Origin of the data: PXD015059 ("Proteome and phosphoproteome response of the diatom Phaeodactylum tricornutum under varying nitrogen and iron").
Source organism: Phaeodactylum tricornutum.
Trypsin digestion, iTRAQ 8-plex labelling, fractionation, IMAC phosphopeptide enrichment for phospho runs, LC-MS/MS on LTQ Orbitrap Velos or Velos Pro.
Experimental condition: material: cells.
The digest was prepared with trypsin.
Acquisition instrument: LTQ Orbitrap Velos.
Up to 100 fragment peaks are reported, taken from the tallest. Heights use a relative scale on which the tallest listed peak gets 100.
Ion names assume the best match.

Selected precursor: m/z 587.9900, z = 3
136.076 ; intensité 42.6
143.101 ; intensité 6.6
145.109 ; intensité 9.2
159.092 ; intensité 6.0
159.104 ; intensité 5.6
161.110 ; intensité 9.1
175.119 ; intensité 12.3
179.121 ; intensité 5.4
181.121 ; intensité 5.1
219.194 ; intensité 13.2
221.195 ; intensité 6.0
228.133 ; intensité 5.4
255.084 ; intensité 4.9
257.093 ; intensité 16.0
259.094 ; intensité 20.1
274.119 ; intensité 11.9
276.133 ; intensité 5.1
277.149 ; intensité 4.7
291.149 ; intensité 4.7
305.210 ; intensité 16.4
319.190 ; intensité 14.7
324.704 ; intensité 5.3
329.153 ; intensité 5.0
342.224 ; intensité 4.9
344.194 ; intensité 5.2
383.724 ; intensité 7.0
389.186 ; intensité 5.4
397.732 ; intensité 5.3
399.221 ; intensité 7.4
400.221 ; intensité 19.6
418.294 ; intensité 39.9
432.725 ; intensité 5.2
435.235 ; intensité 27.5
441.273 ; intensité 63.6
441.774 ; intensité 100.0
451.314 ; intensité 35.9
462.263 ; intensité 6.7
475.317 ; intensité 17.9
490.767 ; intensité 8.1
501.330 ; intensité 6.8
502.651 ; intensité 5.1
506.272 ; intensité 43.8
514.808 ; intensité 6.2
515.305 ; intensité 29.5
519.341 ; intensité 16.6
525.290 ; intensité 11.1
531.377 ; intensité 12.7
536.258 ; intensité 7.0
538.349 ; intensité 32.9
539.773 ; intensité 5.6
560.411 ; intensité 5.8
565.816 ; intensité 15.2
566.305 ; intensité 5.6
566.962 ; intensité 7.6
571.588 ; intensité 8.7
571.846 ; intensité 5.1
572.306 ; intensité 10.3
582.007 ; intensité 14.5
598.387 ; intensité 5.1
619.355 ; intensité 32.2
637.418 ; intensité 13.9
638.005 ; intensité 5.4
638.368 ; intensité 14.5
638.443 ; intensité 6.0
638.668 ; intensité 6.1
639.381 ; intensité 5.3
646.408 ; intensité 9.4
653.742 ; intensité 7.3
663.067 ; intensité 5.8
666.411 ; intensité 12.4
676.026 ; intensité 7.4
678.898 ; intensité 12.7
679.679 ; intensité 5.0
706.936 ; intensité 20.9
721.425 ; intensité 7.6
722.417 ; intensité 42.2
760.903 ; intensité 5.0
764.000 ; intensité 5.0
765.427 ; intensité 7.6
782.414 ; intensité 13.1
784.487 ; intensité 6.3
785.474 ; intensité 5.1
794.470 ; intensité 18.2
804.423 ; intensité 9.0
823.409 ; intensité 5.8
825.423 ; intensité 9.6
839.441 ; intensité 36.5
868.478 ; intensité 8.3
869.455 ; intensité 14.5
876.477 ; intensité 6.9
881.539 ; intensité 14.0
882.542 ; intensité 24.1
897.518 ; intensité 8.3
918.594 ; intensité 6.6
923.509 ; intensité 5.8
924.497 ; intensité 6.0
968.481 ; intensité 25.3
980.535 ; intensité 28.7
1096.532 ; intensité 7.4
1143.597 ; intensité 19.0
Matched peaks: y(1) +R (175.119) | y(3) +PY (435.235) | y(4) +A (506.272) | y(5) +L (619.355) | y(6) +Y (782.414) | y(7) +G (839.441) | y(8) +E (968.481) | y(9) +Q (1096.532) | b(1) +[+304.2054]-L (418.294) | b(2) +T (519.341) | b(3) +F (666.411) | b(4) +Q (794.470) | b(5) +E (923.509) | b(6) +G (980.535) | b(7) +Y (1143.597) | y(9)-H2O(2+) (539.773) | b(2)-H2O (501.330) | imm. Y (136.076) | cleaved tag (305.210)
Interpretation: [+304.2054]-LTFQEGYLAPYR
Posterior probability: 99%
Close rivals: none
PTMs: an iTRAQ 8-plex tag on the N-terminus
Monoisotopic mass: 1760.9404 Da
Bond coverage: 10 of 11
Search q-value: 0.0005
Measured neutral mass: 1760.948 Da